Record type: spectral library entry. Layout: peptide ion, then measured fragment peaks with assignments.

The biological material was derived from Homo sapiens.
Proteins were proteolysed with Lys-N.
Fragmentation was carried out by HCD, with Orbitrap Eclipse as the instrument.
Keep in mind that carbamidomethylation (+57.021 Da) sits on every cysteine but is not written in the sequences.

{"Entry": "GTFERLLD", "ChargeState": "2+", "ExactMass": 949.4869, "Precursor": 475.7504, "peak_list": {"120.081": [87, "F immonium"], "129.102": 31, "131.081": [26, "a2"], "134.045": [9, "y1"], "159.076": [17, "b2"], "221.127": 9, "229.036": 26, "237.134": 10, "297.903": 8, "316.201": 13, "338.693": 10, "343.684": [6, "b6-H2O++"], "386.227": 12, "455.724": 9, "516.317": [12, "y4"], "546.302": [8, "internal-FERL"], "563.329": 9, "577.266": 11, "577.767": 11, "591.283": [17, "b5"], "625.296": 9, "631.397": 13, "645.357": [47, "y5"], "659.388": 13, "676.370": 14, "704.372": [15, "b6"], "792.421": [100, "y6"]}}
Match probability: 99%

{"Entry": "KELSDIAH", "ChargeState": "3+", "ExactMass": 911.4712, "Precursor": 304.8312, "peak_list": {"129.102": 29, "153.102": 6, "156.059": 2, "156.076": [100, "y1"], "157.061": 3, "166.061": 2, "166.086": 2, "170.603": [3, "y3++"], "171.114": 2, "181.108": 4, "183.112": [2, "internal-LS-H2O"], "192.076": 3, "197.164": 5, "198.118": 4, "201.123": [7, "internal-LS"], "203.066": [3, "internal-SD"], "206.631": 3, "209.103": [15, "y2-H2O"], "220.628": [2, "b4-H2O++"], "222.124": 2, "227.113": [60, "y2"], "229.030": 6, "240.134": [21, "b2-H2O"], "241.116": [5, "b2-NH3"], "258.144": [10, "b2"], "327.166": 3, "336.190": 2, "340.197": [14, "y3"], "343.234": [2, "a3"], "353.217": [9, "b3-H2O"], "354.205": [4, "b3-NH3"], "371.228": [22, "b3"], "437.213": [5, "y4-H2O"], "440.249": [9, "b4-H2O"], "455.223": [12, "y4"], "458.262": [4, "b4"], "524.248": [3, "y5-H2O"], "542.258": [3, "y5"], "555.277": [5, "b5-H2O"], "573.286": [11, "b5"]}}
Match probability: 99%

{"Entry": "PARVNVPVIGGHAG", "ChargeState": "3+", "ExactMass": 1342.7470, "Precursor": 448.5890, "peak_list": {"120.081": 27, "129.102": 51, "136.075": 33, "169.133": [41, "internal-VP-CO"], "197.129": [21, "internal-VP"], "229.030": 46, "252.109": [23, "internal-GGH"], "269.658": [42, "b5++"], "281.160": 13, "284.135": [19, "y3"], "305.194": 48, "318.184": 10, "319.193": [29, "b6++"], "323.146": [19, "y4-H2O"], "337.198": 12, "341.154": [12, "y4"], "353.723": 23, "361.025": 11, "362.027": 14, "365.194": [27, "internal-IGGH"], "367.719": [22, "b7++"], "388.891": 11, "398.175": [40, "y5"], "408.235": 12, "416.236": [22, "y13+++"], "417.179": 9, "436.230": 21, "491.256": 9, "510.317": [10, "a5"], "511.261": [81, "y6"], "516.205": 9, "538.307": [100, "b5"], "609.380": [93, "a6"], "610.353": 24, "610.372": 25, "632.339": 9, "637.378": [98, "b6"], "707.383": [42, "y8"], "805.502": [9, "a8"], "833.503": [22, "b8"]}}
Match probability: 99%